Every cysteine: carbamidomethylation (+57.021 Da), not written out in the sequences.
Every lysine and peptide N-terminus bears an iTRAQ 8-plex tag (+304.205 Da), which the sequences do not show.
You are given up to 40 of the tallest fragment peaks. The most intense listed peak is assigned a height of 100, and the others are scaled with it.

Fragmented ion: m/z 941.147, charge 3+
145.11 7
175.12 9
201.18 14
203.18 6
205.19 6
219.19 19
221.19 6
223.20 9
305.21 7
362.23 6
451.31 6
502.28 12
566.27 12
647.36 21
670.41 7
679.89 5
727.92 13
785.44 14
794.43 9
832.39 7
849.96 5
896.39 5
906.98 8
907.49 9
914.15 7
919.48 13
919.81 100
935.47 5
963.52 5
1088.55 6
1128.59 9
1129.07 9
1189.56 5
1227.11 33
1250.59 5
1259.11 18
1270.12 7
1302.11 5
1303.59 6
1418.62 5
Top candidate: GGLDFLKDDENINSQ[+0.9840]PFM[+15.9949]R
Conf.: fair, 65%
Close rivals: GGLDFLKDDENIN[+0.9840]SQPFM[+15.9949]R [speculative, 20%]; GGLDFLKDDENINSQPFM[+15.9949]R via the M+1 peak [speculative, 10%]
Protein match: Ribulose bisphosphate carboxylase large chain (rbcL, Q9TK52)
Location: 199-217
Protein's organism: Phaeodactylum tricornutum
Measured neutral mass: 2820.419 Da
Fragment assignments (best match): 175.12 = y1, 305.21 = cleaved tag, 362.23 = b1, 502.28 = y4-CH4SO, 566.27 = y4, 647.36 = b4, 670.41 = b7^2, 727.92 = b8^2, 785.44 = b9^2, 794.43 = b5, 832.39 = y7-CH4SO, 849.96 = b10^2, 896.39 = y7, 906.98 = b11^2, 919.81 = prec-CH4SO^3, 935.47 = prec-NH3^3, 963.52 = b12^2, 1128.59 = b15^2, 1303.59 = y11-CH4SO, 1418.62 = y12-CH4SO

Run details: The biological material was derived from Phaeodactylum tricornutum. Sample conditions: material: cells. Protease: trypsin. Instrument of acquisition: LTQ Orbitrap Velos.